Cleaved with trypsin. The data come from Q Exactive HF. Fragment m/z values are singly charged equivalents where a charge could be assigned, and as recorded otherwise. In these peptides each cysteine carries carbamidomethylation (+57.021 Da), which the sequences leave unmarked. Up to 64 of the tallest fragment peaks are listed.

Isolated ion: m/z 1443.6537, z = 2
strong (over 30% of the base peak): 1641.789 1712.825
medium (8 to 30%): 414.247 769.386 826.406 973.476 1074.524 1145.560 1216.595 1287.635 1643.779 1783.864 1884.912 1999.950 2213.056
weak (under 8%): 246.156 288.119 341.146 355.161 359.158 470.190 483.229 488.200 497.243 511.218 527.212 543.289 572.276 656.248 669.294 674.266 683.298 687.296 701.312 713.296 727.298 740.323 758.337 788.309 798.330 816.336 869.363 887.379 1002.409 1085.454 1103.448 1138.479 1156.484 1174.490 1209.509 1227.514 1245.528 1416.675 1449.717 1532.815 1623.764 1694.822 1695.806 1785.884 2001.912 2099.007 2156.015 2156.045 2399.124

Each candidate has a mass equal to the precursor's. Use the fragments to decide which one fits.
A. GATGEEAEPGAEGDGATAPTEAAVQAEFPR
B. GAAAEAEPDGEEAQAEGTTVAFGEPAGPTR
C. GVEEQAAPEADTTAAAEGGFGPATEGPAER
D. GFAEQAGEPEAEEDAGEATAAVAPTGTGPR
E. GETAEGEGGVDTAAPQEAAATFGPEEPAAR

GETAEGEGGVDTAAPQEAAATFGPEEPAAR, listed as E. Count the b and y ions that match: 1 for A, 1 for B, 0 for C, 2 for D and 30 for E.

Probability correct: 0.99
Peak annotations: 246.156 = y2, 288.119 = b3, 341.146 = b4-H2O, 355.161 = internal PQE, 359.158 = b4, 414.247 = y4, 470.190 = b5-H2O, 488.200 = b5, 527.212 = b6-H2O, 543.289 = y5, 656.248 = b7-H2O, 674.266 = b7, 769.386 = y7, 788.309 = b9, 826.406 = y8, 869.363 = b10-H2O, 887.379 = b10, 973.476 = y9, 1002.409 = b11, 1074.524 = y10, 1103.448 = b12, 1145.560 = y11, 1156.484 = b13-H2O, 1174.490 = b13, 1216.595 = y12, 1227.514 = b14-H2O, 1245.528 = b14, 1287.635 = y13, 1416.675 = y14, 1641.789 = y16, 1694.822 = y17-H2O, 1695.806 = y17-NH3, 1712.825 = y17, 1783.864 = y18, 1884.912 = y19, 1999.950 = y20, 2099.007 = y21, 2156.015 = y22, 2213.056 = y23, 2399.124 = y25